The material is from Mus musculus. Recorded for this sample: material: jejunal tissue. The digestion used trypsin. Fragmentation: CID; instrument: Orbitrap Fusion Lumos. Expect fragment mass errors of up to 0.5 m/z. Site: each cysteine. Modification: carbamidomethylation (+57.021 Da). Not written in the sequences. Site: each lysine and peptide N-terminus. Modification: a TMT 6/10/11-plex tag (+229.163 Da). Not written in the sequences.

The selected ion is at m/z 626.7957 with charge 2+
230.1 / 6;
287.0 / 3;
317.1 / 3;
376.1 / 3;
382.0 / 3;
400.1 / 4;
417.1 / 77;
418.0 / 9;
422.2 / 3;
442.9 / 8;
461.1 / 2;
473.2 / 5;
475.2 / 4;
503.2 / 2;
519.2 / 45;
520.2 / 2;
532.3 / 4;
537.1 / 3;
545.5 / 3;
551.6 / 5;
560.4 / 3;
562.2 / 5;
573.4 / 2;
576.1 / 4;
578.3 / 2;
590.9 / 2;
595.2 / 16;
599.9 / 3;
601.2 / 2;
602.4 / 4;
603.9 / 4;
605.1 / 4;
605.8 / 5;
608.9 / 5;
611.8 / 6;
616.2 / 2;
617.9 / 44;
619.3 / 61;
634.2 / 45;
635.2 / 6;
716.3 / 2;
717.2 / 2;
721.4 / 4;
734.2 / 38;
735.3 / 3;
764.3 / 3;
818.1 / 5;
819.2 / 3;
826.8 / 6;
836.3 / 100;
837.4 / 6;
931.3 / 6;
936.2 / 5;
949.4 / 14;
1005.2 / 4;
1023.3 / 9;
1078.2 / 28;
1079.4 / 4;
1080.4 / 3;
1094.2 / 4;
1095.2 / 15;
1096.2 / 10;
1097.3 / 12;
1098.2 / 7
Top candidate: SSDDSDLER - 99%
Mods: only the fixed ones; Elemental formula: C46[13C]4H82N13[15N]O23; Calculated mass: 1251.5782 Da; Explained intensity: 72%; Backbone bonds with an ion: 7 of 8; Protein match: Vasodilator-stimulated phosphoprotein (Vasp, P70460); Species: Mus musculus
Fragment annotation: b6 836.3; y3 417.1; y5 619.3; b3 519.2; b4 634.2; precursor-H2O^2 617.9; y6 734.2; b8 1078.2; b7 949.4; y3 M+1 418.0; b6 M+1 837.4; b7-H2O 931.3; b4 M+1 635.2; b8 M+1 1079.4; y4 532.3; b5 721.4; a2 376.1; b1 317.1; y2-NH3 287.0; y6 M+1 735.3; b3 M+1 520.2; b4-H2O 616.2; y6-NH3 717.2; y6-H2O 716.3